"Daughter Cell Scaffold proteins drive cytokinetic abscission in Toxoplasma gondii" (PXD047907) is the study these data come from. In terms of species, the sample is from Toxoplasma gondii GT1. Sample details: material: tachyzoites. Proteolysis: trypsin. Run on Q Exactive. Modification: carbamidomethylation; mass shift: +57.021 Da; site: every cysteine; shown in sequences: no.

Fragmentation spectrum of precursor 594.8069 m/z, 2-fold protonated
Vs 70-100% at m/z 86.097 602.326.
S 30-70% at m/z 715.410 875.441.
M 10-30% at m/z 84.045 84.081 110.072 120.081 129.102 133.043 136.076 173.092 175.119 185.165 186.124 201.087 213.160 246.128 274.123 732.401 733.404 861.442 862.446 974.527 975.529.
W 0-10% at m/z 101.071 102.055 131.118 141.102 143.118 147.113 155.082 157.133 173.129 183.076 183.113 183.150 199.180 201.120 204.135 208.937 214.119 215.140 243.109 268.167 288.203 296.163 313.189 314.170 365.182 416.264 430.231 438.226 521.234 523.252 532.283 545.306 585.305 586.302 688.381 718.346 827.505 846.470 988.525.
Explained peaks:
y1+ +R	175.119
y2+ +I	288.203
y3+ +Q	416.264
y4+ +E	545.306
y5+ +G	602.326
y6+ +L	715.410
y7+ +C	875.441
y7++	438.226
y8+ +I	988.525
b2+ +EA	201.087
b3+ +I	314.170
y5-NH3+	585.305
b2-H2O+	183.076
b3-H2O+	296.163
a1+	102.055
a2+	173.092
internal IC-CO	246.128
internal IC	274.123
E-H2O immonium	84.045
L/I immonium	86.097
Q immonium	101.071
C(cam) immonium	133.043
Match: EAICLGEQIR 99%
Molecular formula: C49H85N15O17S
Theoretical neutral mass: 1187.5969 Da
Precursor mass error: +2.0 ppm
Intensity explained: 56%
Bonds covered: 8 of 9
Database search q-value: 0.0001
Protein: Putative translation initiation factor SUI1 (TGGT1_249370, S7V0U2)
Position in protein: 312-321
Taxon: Toxoplasma gondii
Measured neutral mass: 1187.599 Da